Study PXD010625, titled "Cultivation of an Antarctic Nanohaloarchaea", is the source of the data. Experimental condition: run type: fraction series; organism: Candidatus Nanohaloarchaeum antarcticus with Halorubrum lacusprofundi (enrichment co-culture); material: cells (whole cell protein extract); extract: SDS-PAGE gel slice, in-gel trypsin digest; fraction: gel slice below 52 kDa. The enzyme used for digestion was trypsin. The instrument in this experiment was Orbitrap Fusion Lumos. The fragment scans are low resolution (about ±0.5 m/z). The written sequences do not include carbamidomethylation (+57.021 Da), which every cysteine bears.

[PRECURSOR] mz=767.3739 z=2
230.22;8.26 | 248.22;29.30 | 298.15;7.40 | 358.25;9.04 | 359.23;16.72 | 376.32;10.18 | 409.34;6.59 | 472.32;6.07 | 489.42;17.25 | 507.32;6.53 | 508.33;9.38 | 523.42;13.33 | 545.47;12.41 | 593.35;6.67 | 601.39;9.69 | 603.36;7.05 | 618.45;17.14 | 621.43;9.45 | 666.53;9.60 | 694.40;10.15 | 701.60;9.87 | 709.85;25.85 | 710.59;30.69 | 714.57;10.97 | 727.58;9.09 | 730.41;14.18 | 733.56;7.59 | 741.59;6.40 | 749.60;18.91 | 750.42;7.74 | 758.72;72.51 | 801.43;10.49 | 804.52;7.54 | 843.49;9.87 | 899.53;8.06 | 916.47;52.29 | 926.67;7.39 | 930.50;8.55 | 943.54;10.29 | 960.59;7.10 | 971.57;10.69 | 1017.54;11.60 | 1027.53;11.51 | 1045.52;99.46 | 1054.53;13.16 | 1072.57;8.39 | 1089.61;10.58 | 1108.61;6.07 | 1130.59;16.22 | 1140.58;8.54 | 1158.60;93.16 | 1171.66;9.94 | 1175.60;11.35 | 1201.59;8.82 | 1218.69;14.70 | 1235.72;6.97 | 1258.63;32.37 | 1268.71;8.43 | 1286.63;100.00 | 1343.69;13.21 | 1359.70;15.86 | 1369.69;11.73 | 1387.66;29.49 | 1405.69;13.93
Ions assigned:
m/z 248.22: y2 +TK
m/z 376.32: y3 +Q
m/z 489.42: y4 +L
m/z 618.45: y5 +E
m/z 733.56: y6 +D
m/z 804.52: y7 +A
m/z 960.59: y8 +R
m/z 1089.61: y9 +E
m/z 545.47: y9^2+
m/z 1218.69: y10 +E
m/z 666.53: y11^2+ +I
m/z 709.85: y12^2+ +S
m/z 730.41: b6
m/z 801.43: b7 +A
m/z 916.47: b8 +D
m/z 1045.52: b9 +E
m/z 523.42: b9^2+
m/z 1158.60: b10 +L
m/z 1286.63: b11 +Q
m/z 1387.66: b12 +T
m/z 694.40: b12^2+
m/z 230.22: y2-H2O
m/z 359.23: y3-NH3
m/z 472.32: y4-NH3
m/z 601.39: y5-NH3
m/z 943.54: y8-NH3
m/z 1072.57: y9-NH3
m/z 1201.59: y10-NH3
m/z 298.15: b3-H2O
m/z 899.53: b8-NH3
m/z 1027.53: b9-H2O
m/z 1140.58: b10-H2O
m/z 1268.71: b11-H2O
m/z 1369.69: b12-H2O
m/z 1017.54: a9
m/z 1130.59: a10
m/z 1258.63: a11
m/z 1359.70: a12
m/z 358.25: y3-H2O or y6-H2O^2+
m/z 758.72: precursor-H2O^2+
Sequence: DSIEERADELQTK [near certain, 99%]
PTMs: none
Formula: C62H104N18O27
Calculated monoisotopic mass: 1532.7318 Da
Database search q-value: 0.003
Precursor neutral mass: 1532.733 Da